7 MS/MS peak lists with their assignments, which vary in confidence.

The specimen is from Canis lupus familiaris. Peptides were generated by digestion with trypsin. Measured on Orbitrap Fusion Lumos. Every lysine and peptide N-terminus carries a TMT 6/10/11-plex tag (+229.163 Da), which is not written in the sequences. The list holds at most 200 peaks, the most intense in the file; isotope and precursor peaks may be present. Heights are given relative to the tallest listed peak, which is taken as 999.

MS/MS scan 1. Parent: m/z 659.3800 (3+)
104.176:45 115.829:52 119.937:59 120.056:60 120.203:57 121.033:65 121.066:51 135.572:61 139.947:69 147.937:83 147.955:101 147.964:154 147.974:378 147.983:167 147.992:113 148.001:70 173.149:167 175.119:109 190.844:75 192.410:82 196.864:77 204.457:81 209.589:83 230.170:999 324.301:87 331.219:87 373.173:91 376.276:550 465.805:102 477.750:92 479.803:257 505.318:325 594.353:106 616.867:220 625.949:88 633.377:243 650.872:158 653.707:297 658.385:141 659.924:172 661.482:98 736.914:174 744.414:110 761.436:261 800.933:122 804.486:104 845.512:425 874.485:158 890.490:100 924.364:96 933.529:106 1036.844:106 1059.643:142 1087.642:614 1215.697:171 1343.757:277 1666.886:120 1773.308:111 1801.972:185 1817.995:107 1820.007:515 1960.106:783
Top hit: EKELEQQQEK 0.98
Mods: only the fixed ones
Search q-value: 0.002
Species: Canis lupus
Precursor neutral mass: 1975.118 Da
Order not fixed by the main ion series: E1-E3
What each peak is:
tag ion	230.170
a1	331.219
y1	376.276
b4²⁺	479.803
y2	505.318
y3	633.377
precursor-NH3³⁺	653.707
y4-NH3	744.414
y4	761.436
b9²⁺	800.933
b3	845.512
a5	1059.643
b5	1087.642
b6	1215.697
b7	1343.757

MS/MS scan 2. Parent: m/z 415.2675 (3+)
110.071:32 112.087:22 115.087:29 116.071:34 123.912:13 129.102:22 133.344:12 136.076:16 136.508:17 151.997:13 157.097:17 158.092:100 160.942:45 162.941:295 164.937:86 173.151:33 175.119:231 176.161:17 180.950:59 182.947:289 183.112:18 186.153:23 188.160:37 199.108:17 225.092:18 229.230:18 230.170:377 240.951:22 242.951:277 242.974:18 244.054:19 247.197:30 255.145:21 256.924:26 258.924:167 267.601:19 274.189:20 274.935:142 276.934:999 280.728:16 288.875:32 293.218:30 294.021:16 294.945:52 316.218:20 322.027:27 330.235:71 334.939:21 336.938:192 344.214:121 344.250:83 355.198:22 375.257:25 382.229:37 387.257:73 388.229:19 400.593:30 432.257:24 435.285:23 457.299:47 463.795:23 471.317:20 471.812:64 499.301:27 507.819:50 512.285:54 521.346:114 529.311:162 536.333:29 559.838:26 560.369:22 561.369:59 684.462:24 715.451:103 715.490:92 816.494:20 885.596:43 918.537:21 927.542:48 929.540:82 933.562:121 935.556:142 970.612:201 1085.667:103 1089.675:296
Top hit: QKPTGVR 0.70; anything else 0.30
Precursor neutral mass: 1242.781 Da
What each peak is:
imm. R-NH3	112.087
y1-NH3	158.092
y1	175.119
tag ion	230.170
y2	274.189
a1	330.235
y4	432.257
b4²⁺	457.299
y5-NH3	512.285
y5	529.311
b2	715.490
b5	970.612

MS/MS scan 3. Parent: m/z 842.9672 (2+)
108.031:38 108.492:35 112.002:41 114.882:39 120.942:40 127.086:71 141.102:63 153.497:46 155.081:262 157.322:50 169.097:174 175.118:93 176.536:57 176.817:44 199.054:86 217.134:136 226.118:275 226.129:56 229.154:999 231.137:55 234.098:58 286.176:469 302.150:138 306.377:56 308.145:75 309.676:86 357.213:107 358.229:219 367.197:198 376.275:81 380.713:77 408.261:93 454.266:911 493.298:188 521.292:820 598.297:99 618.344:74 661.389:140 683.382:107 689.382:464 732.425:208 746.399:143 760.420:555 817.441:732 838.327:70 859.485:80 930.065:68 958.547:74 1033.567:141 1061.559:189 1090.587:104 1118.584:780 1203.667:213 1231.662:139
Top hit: no reliable match
Precursor neutral mass: 1683.920 Da

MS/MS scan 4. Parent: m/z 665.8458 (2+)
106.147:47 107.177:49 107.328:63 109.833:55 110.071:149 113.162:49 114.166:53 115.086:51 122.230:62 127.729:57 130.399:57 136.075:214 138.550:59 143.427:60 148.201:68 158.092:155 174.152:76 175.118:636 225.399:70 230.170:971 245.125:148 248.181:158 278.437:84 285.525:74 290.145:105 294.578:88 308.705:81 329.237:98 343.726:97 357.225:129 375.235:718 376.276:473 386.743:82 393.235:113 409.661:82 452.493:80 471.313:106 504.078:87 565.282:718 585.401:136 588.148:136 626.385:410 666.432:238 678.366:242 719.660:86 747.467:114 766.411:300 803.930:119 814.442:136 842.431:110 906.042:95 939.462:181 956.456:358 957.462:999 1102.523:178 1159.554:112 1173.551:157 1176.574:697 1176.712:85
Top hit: YGDLYDLSR 0.60; anything else 0.40
Precursor neutral mass: 1329.677 Da
What each peak is:
imm. Y	136.075
y1-NH3	158.092
y1	175.118
tag ion	230.170
y2-NH3	245.125
y3-H2O	357.225
y3	375.235
b1	393.235
b3	565.282
b4	678.366
y6	766.411
b6	956.456

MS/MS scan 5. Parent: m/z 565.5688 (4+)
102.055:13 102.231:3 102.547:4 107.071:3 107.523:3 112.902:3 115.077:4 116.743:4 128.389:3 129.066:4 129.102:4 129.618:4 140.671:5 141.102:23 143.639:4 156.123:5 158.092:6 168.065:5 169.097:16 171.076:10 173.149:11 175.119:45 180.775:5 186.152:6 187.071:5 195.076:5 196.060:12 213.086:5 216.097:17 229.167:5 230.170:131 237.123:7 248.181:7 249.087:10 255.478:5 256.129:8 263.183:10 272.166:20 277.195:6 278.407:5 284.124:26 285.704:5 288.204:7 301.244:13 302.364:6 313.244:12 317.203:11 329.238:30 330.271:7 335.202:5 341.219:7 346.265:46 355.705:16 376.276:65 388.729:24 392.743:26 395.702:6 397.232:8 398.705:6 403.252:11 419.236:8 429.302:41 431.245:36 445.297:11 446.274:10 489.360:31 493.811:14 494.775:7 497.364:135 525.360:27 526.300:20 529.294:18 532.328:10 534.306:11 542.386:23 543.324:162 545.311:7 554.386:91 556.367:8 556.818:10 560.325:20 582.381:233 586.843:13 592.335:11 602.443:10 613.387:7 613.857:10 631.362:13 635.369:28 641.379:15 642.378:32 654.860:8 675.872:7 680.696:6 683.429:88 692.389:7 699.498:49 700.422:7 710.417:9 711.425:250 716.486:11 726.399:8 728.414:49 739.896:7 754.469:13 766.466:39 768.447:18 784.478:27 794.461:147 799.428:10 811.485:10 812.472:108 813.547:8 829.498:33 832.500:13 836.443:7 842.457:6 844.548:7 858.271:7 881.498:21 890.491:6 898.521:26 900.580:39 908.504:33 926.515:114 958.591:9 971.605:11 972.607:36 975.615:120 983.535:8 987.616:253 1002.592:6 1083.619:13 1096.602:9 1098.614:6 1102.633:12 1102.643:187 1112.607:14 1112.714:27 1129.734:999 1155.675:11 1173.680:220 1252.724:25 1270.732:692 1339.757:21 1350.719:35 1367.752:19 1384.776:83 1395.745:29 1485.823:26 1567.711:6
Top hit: not identified
Precursor neutral mass: 2258.246 Da

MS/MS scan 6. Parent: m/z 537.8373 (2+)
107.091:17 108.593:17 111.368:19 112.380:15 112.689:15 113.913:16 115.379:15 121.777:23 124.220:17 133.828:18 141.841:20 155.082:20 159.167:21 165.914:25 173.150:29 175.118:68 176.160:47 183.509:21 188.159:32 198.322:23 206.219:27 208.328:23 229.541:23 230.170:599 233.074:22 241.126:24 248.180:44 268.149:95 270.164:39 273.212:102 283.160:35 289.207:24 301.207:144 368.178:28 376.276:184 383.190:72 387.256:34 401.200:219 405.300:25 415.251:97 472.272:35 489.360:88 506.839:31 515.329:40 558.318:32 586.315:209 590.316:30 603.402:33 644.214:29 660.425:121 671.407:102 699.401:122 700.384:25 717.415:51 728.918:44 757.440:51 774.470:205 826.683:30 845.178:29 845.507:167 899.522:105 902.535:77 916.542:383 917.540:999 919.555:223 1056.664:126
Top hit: no confident match
Precursor neutral mass: 1073.660 Da

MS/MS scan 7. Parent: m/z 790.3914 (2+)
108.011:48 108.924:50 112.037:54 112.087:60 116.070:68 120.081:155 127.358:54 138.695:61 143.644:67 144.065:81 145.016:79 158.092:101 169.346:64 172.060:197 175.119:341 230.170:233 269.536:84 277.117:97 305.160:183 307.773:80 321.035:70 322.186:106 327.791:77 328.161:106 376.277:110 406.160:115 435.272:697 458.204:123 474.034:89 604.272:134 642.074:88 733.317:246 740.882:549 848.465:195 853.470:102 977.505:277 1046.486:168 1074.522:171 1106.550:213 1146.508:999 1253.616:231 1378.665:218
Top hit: not identified
Precursor neutral mass: 1578.768 Da